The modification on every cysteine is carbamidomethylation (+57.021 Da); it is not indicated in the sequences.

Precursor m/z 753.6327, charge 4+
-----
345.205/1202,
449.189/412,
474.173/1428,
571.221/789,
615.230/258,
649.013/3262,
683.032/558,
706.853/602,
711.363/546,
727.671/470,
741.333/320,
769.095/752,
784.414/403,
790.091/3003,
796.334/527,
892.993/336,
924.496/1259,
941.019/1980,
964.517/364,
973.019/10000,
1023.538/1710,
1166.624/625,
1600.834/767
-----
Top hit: VAPNM(ox)DPPQTPSAFM(ox)KPRPSTPSSIPTK
Est. probability: 60%
Alternative assignments: something unlisted [40%]
Ion assignments: [(571.22, "internal PNM(ox)DP"), (649.01, "y18^3"), (741.33, "b7"), (790.09, "y22^3"), (924.50, "y17^2"), (941.02, "y18-CH4SO^2"), (964.52, "y18-NH3^2"), (973.02, "y18^2"), (1023.54, "y19^2")]

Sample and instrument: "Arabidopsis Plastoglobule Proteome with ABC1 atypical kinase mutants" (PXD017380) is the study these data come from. Taxon: Arabidopsis thaliana. The study asks how loss of ABC1 atypical kinases changes the protein composition of chloroplast plastoglobules and thylakoids in Arabidopsis. Wild type and null mutants abc1k1, abc1k3 and abc1k6 were grown on soil, and plastoglobule and thylakoid proteins were separated on two gels (biological replicates). Each lane was cut into gel slices and analysed by label-free LC-MS/MS. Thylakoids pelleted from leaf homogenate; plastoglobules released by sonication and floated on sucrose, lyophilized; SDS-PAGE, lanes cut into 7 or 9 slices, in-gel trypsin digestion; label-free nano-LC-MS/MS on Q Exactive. Conditions of this sample: strain: Col-0; time: 2.5 weeks growth; medium: soil, 16 hour photoperiod. Digestion was done with trypsin. Instrument of acquisition: Q Exactive.